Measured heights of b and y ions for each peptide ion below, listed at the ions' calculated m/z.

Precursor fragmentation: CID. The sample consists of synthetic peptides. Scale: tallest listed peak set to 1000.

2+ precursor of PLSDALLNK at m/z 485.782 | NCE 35
147.113 | 25 <y1>,
211.144 | 232 <b2>,
244.166 | 33 <y4 2+>,
261.156 | 79 <y2>,
298.176 | 99 <b3>,
337.198 | 9 <y6 2+>,
374.240 | 70 <y3>,
413.203 | 197 <b4>,
437.256 | 19 <y8 2+>,
558.361 | 212 <y5>,
597.324 | 83 <b6>,
673.388 | 111 <y6>,
710.408 | 65 <b7>,
760.420 | 1000 <y7>,
824.451 | 56 <b8>,
873.504 | 132 <y8>

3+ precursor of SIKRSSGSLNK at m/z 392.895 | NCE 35
131.081 | 3 <y2 2+>,
147.113 | 40 <y1>,
165.113 | 1 <b3 2+>,
201.123 | 54 <b2>,
231.140 | 3 <y4 2+>,
243.163 | 14 <b4 2+>,
261.156 | 17 <y2>,
303.166 | 2 <y6 2+>,
329.218 | 5 <b3>,
330.195 | 10 <b6 2+>,
346.682 | 2 <y7 2+>,
358.706 | 11 <b7 2+>,
374.240 | 35 <y3>,
402.222 | 14 <b8 2+>,
424.733 | 69 <y8 2+>,
458.764 | 62 <b9 2+>,
461.272 | 12 <y4>,
485.319 | 10 <b4>,
488.780 | 1000 <y9 2+>,
515.786 | 93 <b10 2+>,
518.293 | 23 <y5>,
545.322 | 27 <y10 2+>,
572.352 | 4 <b5>,
605.325 | 8 <y6>,
659.383 | 3 <b6>,
692.357 | 7 <y7>,
716.405 | 29 <b7>,
803.437 | 3 <b8>,
848.458 | 6 <y8>,
916.521 | 5 <b9>

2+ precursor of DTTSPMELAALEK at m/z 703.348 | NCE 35
217.082 | 31 <b2>,
276.155 | 51 <y2>,
318.130 | 16 <b3>,
322.703 | 2 <y6 2+>,
387.224 | 280 <y7 2+>,
389.239 | 86 <y3>,
405.162 | 97 <b4>,
460.277 | 145 <y4>,
501.270 | 268 <y9 2+>,
531.314 | 99 <y5>,
544.786 | 105 <y10 2+>,
595.310 | 198 <y11 2+>,
633.255 | 24 <b6>,
644.398 | 87 <y6>,
645.834 | 38 <y12 2+>,
762.297 | 35 <b7>,
773.440 | 56 <y7>,
875.382 | 109 <b8>,
904.481 | 36 <y8>,
946.419 | 153 <b9>,
1001.534 | 1000 <y9>,
1017.456 | 68 <b10>,
1088.566 | 225 <y10>,
1130.540 | 67 <b11>,
1189.613 | 106 <y11>,
1259.582 | 42 <b12>,
1290.661 | 1 <y12>